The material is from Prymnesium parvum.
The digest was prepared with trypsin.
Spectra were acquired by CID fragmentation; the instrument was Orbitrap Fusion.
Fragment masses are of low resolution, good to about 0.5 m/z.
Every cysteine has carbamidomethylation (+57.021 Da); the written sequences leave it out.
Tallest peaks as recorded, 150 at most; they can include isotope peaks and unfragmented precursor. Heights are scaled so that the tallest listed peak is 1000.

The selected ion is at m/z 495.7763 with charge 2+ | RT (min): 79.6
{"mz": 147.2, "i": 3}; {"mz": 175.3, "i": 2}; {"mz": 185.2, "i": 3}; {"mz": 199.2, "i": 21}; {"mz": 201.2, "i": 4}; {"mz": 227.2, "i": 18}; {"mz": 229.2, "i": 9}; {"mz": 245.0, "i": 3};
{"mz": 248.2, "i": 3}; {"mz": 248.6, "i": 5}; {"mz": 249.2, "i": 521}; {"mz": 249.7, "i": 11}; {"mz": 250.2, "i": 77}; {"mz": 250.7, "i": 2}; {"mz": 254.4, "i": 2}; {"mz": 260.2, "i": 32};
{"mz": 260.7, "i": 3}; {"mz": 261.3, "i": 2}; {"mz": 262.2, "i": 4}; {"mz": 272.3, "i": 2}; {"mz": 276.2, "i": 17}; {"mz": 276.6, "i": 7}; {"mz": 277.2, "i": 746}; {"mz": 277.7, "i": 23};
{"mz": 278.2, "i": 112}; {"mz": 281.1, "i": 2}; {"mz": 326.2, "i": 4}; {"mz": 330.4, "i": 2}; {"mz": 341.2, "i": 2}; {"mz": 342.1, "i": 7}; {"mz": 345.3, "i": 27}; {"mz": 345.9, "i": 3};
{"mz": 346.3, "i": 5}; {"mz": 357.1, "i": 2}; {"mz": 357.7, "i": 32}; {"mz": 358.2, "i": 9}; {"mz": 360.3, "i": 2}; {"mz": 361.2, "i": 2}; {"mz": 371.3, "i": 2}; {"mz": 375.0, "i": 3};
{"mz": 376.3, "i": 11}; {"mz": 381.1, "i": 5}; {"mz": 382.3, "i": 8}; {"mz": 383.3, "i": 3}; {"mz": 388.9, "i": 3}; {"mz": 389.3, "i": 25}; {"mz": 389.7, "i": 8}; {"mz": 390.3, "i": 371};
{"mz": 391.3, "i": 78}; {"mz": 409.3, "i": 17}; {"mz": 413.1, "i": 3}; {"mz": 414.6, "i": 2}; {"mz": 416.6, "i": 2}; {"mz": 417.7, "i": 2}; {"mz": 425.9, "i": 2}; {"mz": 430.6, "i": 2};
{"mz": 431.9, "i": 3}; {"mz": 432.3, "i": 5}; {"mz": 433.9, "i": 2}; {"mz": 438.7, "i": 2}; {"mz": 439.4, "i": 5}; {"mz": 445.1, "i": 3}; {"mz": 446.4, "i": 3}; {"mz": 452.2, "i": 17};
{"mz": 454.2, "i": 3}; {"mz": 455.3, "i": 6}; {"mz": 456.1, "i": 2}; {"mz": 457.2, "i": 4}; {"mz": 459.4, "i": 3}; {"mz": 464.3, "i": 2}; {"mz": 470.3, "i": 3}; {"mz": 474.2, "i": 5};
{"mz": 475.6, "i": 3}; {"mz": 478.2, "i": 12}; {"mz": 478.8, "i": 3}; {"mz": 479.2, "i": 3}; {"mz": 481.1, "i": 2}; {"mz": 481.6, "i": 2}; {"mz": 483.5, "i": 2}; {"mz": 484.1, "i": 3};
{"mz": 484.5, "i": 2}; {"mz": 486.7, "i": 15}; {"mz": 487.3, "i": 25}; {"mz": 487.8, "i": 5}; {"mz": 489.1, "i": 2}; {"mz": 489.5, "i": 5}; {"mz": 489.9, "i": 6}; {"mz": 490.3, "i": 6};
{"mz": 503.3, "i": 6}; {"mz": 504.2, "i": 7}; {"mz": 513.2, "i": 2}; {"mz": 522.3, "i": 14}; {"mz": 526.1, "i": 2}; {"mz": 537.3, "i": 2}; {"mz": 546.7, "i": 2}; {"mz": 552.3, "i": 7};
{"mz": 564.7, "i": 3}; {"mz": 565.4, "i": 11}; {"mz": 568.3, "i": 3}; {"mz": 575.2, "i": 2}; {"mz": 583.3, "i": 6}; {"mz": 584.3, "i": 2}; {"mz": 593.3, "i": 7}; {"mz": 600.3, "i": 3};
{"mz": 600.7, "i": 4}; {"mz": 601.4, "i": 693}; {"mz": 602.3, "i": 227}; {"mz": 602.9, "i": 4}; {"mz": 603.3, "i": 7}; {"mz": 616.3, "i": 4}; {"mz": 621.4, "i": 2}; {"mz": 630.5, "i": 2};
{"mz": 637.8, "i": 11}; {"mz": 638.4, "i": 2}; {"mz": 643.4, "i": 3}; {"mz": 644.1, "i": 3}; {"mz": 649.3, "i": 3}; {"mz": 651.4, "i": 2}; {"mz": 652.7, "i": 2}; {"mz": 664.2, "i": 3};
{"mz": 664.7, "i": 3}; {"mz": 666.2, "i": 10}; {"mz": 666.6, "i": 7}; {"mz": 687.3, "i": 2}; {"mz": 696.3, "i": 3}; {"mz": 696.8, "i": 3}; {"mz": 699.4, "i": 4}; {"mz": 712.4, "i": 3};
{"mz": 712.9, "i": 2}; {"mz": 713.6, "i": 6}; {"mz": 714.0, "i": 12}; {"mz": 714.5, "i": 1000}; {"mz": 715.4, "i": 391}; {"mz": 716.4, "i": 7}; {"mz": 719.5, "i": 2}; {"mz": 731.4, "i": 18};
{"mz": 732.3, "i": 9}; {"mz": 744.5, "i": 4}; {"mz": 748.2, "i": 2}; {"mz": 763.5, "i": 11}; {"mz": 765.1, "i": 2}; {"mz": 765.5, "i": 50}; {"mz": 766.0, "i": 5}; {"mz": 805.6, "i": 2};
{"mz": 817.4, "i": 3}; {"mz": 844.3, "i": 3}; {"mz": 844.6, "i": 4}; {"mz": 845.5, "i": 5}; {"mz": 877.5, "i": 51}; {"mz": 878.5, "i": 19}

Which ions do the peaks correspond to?
260.2 y2 | 389.3 y3 | 601.4 y5 | 714.5 y6 | 357.7 y6 2+ | 877.5 y7 | 277.2 b2 | 390.3 b3 | 249.2 a2 | 391.3 b3 isotope | 715.4 y6 isotope | 878.5 y7 isotope

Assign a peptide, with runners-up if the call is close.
{"LYLPDELK": "confident"}

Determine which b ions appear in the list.
b2 and b3.

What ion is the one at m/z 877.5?
The m/z 877.5 peak is y7, meaning the last 7 residues (YLPDELK), charge 1+.

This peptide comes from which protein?
3-methyl-2-oxobutanoate dehydrogenase (2-methylpropanoyl-transferring) (AB1Y20_023731, A0AB34JGP8), residues 331 to 338.

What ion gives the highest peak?
The ion observed at m/z 714.5 is y6. It represents the last 6 residues (LPDELK), charge 1+.